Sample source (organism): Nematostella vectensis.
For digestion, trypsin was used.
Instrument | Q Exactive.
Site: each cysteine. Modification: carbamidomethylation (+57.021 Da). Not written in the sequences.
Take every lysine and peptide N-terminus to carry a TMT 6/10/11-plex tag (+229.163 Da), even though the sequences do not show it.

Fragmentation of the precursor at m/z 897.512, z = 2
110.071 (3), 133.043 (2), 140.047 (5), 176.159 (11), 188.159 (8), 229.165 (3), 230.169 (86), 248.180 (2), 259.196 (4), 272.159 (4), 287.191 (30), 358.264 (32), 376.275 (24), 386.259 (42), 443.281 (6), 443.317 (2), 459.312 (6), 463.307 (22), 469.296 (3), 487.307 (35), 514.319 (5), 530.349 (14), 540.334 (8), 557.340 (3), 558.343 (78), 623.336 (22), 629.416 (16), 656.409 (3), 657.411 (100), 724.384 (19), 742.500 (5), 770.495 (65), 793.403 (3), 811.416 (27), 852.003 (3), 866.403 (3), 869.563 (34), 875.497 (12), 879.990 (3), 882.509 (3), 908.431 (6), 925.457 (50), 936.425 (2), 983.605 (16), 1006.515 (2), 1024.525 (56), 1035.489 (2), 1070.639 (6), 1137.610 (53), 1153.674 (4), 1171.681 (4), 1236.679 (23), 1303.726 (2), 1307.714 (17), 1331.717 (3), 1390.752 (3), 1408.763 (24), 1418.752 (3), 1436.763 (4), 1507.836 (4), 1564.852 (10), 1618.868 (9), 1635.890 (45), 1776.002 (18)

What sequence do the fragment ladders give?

The precursor appears at m/z 897.512 with charge 2+; its neutral mass is 1793.009 Da.

y ladder from the C-terminus, baseline water + proton = 19.018:
y1 376.275: +357.257 = K(+229.16)
y2 463.307: +87.032 = S
y3 623.336: +160.029 = C(+57.02)
y4 724.384: +101.048 = T
y5 811.416: +87.032 = S
y6 925.457: +114.041 = N
y7 1024.525: +99.068 = V
y8 1137.610: +113.085 = L/I
y9 1236.679: +99.069 = V
y10 1307.714: +71.035 = A
y11 1408.763: +101.049 = T
y12 1507.836: +99.073 = V
Last y ion to whole peptide (MH+): 286.18 = G with the terminal +229.16

b ions, from the N-terminus, starting at a proton (1.007):
b1 287.191: +286.184 = G with the terminal +229.16
b2 386.259: +99.068 = V
b3 487.307: +101.048 = T
b4 558.343: +71.036 = A
b5 657.411: +99.068 = V
b6 770.495: +113.084 = L/I
b7 869.563: +99.068 = V
b8 983.605: +114.042 = N
b9 1070.639: +87.034 = S
b10 1171.681: +101.042 = T
b11 1331.717: +160.036 = C(+57.02)
b12 1418.752: +87.035 = S
Going from the last b ion to the whole peptide (MH+ minus water): 357.25 = K(+229.16)

Record: peptide GVTAVIVNSTCSK, matched; mass 1793.012 Da, calculated. Caveat: nothing in these steps tells L from I.

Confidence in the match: 99%
Peak annotations: y1 at 376.275 | y2 at 463.307 | y3 at 623.336 | y4 at 724.384 | y5 at 811.416 | y6 at 925.457 | y7 at 1024.525 | y8 at 1137.610 | y9 at 1236.679 | y10 at 1307.714 | y11 at 1408.763 | y12 at 1507.836 | b1 at 287.191 | b2 at 386.259 | b3 at 487.307 | b4 at 558.343 | b5 at 657.411 | b6 at 770.495 | b7 at 869.563 | b8 at 983.605 | b9 at 1070.639 | b10 at 1171.681 | b11 at 1331.717 | b12 at 1418.752 | y5-18 at 793.403 | y6-17 at 908.431 | y7-18 at 1006.515 | y11-18 at 1390.752 | b3-18 at 469.296 | b4-18 at 540.334 | b10-18 at 1153.674 | a1 at 259.196 | a2 at 358.264 | a3 at 459.312 | a4 at 530.349 | a5 at 629.416 | a6 at 742.500 | a11 at 1303.726 | internal-VTA at 272.159 | immonium C(cam) at 133.043 | tag ion at 230.169